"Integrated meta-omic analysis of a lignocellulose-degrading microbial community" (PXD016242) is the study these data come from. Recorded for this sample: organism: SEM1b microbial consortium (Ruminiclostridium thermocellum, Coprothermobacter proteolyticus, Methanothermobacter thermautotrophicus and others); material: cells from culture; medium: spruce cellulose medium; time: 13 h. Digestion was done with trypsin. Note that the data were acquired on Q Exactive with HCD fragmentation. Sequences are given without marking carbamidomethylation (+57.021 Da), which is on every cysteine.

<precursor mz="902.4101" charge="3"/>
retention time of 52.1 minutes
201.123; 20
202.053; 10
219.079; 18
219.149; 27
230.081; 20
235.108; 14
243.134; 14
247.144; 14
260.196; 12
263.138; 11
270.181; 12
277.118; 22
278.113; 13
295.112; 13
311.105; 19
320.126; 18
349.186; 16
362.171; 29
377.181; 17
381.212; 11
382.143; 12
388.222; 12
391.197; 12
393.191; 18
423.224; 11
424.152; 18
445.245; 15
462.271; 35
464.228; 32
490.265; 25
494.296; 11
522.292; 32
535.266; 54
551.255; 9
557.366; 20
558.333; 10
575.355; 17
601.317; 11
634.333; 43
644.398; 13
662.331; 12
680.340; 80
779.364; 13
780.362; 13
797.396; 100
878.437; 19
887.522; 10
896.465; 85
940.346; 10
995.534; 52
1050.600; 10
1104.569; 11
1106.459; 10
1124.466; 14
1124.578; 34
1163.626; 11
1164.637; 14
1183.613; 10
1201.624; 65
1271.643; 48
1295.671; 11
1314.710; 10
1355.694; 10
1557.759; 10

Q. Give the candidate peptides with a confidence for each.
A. AM(ox)TCTSSQGLAYM(ox)FEVVYVAASMR
Probability: 0.99

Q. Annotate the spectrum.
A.
393.191	y(3) +SMR
464.228	y(4) +A
535.266	y(5) +A
634.333	y(6) +V
797.396	y(7) +Y
896.465	y(8) +V
995.534	y(9) +V
1124.578	y(10) +E
1271.643	y(11) +F
219.079	b(2) +AM(ox)
320.126	b(3) +T
940.346	b(9)
1124.466	b(11) +LA
1106.459	b(11)-H2O
382.143	AYM(ox) internal
424.152	M(ox)FE internal